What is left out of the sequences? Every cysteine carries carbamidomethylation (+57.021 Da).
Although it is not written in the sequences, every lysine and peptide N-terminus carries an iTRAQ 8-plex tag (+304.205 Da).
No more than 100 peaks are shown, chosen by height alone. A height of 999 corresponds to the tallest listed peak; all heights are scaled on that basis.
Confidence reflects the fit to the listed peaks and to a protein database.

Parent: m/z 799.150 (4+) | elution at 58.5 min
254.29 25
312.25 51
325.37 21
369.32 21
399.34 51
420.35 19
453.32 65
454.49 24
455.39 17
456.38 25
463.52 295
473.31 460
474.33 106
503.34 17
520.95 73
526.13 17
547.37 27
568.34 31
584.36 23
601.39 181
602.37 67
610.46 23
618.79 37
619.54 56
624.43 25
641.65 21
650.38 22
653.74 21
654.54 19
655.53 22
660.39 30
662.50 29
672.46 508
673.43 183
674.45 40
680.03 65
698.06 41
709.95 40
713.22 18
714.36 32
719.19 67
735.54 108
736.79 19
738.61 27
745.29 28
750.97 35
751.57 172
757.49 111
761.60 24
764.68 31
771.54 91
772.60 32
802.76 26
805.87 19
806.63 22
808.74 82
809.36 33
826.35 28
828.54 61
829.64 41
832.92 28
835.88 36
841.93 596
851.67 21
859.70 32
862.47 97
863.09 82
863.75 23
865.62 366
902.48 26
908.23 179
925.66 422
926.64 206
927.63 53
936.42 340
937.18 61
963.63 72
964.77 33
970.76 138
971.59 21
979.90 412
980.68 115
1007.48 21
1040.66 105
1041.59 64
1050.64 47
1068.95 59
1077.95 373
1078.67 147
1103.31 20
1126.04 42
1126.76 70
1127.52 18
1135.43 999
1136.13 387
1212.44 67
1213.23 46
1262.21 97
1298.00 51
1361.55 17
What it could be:
1. ELLTSDSPPHNDIM(+15.99)SPVDPGVAQPNSR	0.99
Calculated monoisotopic mass: 3192.5664 Da | Explained intensity: 55% | Backbone bonds with an ion: 14 of 26 | Neutral mass: 3192.571 Da
Peak assignments:
463.52,y9^2+
473.31,y4
474.33,y4 M+1
547.37,b2
584.36,y5-17
601.39,y5
602.37,y5 M+1
662.50,y13^2+
672.46,y6
673.43,y6 M+1
761.60,b4
771.54,y7
772.60,y7 M+1
828.54,y8
829.64,y8 M+1
862.47,b13^2+
925.66,y9
926.64,y9 M+1
936.42,b14^2+
963.63,b6
964.77,b6 M+1
970.76,b15-18^2+
979.90,b15^2+
1040.66,y10
1041.59,y10 M+1
1050.64,b7
1077.95,b17^2+
1135.43,b18^2+

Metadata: The sample derives from Rattus rattus. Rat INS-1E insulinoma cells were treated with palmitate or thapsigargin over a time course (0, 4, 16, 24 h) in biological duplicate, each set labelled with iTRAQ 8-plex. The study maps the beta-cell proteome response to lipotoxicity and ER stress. Recorded for this sample: material: INS-1E insulinoma cells; strain: INS-1E. Proteins were proteolysed with trypsin. Instrument: LTQ Orbitrap Velos (fragmentation by CID). Fragment m/z values are accurate only to about 0.5.